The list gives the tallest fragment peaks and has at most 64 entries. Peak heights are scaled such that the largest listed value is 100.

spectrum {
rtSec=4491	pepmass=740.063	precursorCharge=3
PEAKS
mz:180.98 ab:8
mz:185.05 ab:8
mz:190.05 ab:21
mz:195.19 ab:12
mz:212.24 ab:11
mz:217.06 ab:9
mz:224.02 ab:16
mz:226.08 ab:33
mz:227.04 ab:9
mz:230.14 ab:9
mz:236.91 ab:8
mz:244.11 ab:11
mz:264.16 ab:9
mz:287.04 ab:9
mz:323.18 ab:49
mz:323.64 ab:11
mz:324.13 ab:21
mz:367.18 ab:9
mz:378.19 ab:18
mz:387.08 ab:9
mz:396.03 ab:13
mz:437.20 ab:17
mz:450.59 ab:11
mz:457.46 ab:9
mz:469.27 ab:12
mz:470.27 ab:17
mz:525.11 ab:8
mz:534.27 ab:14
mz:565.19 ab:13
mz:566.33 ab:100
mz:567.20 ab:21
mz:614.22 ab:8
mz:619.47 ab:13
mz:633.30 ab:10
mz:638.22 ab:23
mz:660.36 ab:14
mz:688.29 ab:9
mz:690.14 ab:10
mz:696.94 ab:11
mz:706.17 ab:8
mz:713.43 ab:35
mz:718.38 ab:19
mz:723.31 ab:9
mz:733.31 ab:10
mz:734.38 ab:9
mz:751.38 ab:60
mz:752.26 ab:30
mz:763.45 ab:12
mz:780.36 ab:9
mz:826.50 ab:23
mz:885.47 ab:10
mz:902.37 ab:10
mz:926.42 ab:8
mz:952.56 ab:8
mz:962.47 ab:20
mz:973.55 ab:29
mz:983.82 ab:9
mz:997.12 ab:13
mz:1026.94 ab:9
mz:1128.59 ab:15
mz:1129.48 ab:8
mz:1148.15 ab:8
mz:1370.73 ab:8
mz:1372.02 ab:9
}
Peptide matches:
  (cam)-C(cam)PPPELPGGPSVFIFPPKPK | 70%
Observed mass: 2217.167 Da
Ions assigned:
190.05,a1
226.08,y2-18
244.11,y2
287.04,a2
469.27,y4
566.33,y5
567.20,y5 M+1
614.22,b12-18(2+)
638.22,b5
696.94,b13(2+)
713.43,y6
723.31,a6
733.31,b6-18
751.38,b6
752.26,b6 M+1
826.50,y7
952.56,y18(2+)
962.47,b9
973.55,y8
1370.73,y13

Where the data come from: Proteolysis: trypsin. Fragmentation | HCD. Low-resolution MS/MS; allow 0.5 m/z on fragment masses.